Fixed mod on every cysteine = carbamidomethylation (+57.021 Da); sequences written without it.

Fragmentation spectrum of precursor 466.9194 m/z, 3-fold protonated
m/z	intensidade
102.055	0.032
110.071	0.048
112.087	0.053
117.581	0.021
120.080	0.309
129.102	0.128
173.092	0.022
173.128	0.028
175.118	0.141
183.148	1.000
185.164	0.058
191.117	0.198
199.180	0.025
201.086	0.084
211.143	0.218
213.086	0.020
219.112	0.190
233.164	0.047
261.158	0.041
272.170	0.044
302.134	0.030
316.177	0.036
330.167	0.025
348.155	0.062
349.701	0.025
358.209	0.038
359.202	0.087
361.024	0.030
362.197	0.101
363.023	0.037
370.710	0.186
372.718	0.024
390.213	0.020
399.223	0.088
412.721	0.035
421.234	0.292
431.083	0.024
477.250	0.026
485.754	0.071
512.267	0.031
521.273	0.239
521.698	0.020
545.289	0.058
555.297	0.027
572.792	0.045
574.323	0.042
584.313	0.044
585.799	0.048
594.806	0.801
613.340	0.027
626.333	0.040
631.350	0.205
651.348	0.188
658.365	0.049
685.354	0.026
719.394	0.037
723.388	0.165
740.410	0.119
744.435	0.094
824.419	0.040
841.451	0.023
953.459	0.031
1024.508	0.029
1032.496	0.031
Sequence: PIFAETPAGRPSR - 99%
PTMs: none
Calculated monoisotopic mass: 1397.7415 Da
Share of listed intensity explained: 77%
Cleavages seen: 8 of 12
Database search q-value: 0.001
Protein match: Bifunctional protein GlmU (glmU, A0A0K2GFU2)
Position in protein: 101-113
Protein's organism: Nitrospira moscoviensis
Observed mass: 1397.736 Da
Annotation: y1 (175.118) | y3 (359.202) | y7 (740.410) | y7++ (370.710) | y8 (841.451) | y8++ (421.234) | y9++ (485.754) | y10++ (521.273) | y11++ (594.806) | y12++ (651.348) | b2 (211.143) | b3 (358.209) | y5-NH3 (555.297) | y6-NH3 (626.333) | y7-NH3 (723.388) | y7-NH3++ (362.197) | y8-NH3++ (412.721) | y10-NH3 (1024.508) | y11-H2O++ (585.799) | b10-NH3++ (512.267) | a2 (183.148) | int(AE-CO) (173.092) | int(FA-CO) (191.117) | int(AE) (201.086) | int(FA) (219.112) | int(IF-CO) (233.164) | int(IF) (261.158) | int(AET) (302.134) | int(FAE) (348.155) | Imm-E (102.055) | Imm-R-NH3 (112.087) | Imm-F (120.080)

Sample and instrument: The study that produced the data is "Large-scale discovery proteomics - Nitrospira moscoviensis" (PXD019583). The biological material was derived from Nitrospira moscoviensis. Sample conditions: run type: fraction series; strain: M-1; genome: NZ_CP011801.1; material: cells; medium: NOB mineral salts medium with nitrite; setting: membrane bioreactor, steady state; extract: soluble protein fraction, high pH reversed-phase fractionated; fraction: high pH fraction 6. The proteins were cleaved with trypsin. Recorded on Q Exactive.